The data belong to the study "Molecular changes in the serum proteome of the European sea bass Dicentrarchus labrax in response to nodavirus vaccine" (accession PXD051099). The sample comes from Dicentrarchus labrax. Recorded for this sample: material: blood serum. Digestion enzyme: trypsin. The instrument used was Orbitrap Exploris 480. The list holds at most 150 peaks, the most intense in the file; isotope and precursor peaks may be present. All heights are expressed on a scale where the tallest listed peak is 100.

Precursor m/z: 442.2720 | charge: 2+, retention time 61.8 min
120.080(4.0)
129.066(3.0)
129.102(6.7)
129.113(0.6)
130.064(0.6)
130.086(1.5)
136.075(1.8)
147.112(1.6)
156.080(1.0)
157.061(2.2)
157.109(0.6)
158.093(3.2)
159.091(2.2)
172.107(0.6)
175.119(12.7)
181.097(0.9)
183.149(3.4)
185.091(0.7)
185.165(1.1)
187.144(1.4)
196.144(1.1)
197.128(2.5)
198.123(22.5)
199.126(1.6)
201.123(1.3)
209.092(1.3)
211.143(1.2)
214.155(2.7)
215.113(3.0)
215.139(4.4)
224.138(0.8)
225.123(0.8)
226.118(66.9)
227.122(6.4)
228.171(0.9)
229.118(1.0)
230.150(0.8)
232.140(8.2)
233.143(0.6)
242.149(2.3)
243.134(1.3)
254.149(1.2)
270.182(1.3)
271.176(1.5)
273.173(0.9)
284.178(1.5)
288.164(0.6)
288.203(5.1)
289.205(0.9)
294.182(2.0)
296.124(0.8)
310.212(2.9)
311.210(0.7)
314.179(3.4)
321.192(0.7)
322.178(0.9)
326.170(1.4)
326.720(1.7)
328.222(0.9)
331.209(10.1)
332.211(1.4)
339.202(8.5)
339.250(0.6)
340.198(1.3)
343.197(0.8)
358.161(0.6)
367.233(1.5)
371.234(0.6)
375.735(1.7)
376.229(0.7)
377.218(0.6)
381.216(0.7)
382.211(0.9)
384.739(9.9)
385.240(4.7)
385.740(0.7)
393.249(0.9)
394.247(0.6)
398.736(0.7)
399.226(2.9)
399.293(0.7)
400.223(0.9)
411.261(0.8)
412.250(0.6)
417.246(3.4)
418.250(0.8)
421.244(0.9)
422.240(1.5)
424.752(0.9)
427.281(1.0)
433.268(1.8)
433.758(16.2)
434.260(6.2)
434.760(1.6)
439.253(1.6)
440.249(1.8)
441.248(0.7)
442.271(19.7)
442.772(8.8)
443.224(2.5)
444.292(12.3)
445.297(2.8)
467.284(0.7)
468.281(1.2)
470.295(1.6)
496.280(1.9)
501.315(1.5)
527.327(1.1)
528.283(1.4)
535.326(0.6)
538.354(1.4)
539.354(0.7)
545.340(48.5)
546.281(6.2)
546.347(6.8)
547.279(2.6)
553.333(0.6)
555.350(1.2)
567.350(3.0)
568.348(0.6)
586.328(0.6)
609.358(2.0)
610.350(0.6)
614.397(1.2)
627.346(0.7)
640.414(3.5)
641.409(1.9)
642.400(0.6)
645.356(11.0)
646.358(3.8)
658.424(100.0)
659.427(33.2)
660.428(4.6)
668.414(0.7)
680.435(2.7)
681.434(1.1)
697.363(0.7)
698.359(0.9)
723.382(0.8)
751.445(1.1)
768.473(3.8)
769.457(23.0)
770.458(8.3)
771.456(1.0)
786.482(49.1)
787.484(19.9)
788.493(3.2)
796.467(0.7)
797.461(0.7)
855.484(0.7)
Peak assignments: y1 at 175.119; y2 at 232.140; y3 at 331.209; y4 at 444.292; y5 at 545.340; y5(2+) at 273.173; y6 at 658.424; y7 at 786.482; b2 at 226.118; b3 at 339.202; b4 at 440.249; b5 at 553.333; y1-H2O at 157.109; y1-NH3 at 158.093; y2-NH3 at 215.113; y3-NH3 at 314.179; y5-H2O at 527.327; y6-H2O at 640.414; y7-H2O at 768.473; y7-NH3 at 769.457; y7-H2O(2+) at 384.739; b2-NH3 at 209.092; b3-H2O at 321.192; b3-NH3 at 322.178; b4-H2O at 422.240; b5-H2O at 535.326; a2 at 198.123; a3 at 311.210; precursor-H2O(2+) at 433.268; precursor-NH3(2+) at 433.758; precursor(2+) at 442.271; int(LT-CO) at 187.144; int(LT-H2O) at 197.128; int(QL-CO) at 214.155; int(LT) at 215.139; int(QL) at 242.149; int(LVG) at 270.182; int(LTL-H2O) at 310.212; int(LTL) at 328.222; int(QLT) at 343.197; R immonium at 129.113; a2 13C at 199.126; b2 13C at 227.122; y2 13C at 233.143; y3 13C at 332.211; y7-H2O(2+) 13C at 385.240; y7-H2O(2+) 13C2 at 385.740; precursor-NH3(2+) 13C at 434.260; precursor-NH3(2+) 13C2 at 434.760; precursor(2+) 13C at 442.772; y4 13C at 445.297; y5 13C at 546.347; y6 13C at 659.427; y6 13C2 at 660.428; y7-NH3 13C at 770.458; y7-NH3 13C2 at 771.456; y7 13C at 787.484; y7 13C2 at 788.493
Assignment: PQLTLVGR - 99%
Mods: none | Elemental formula: C39H70N12O11 | Calculated monoisotopic mass: 882.5287 Da | Mass error: +0.8 ppm | Intensity explained: 80% | Backbone bonds with an ion: 7 of 7 | Species: Dicentrarchus labrax | Precursor neutral mass: 882.529 Da | Stretches of unproven order: none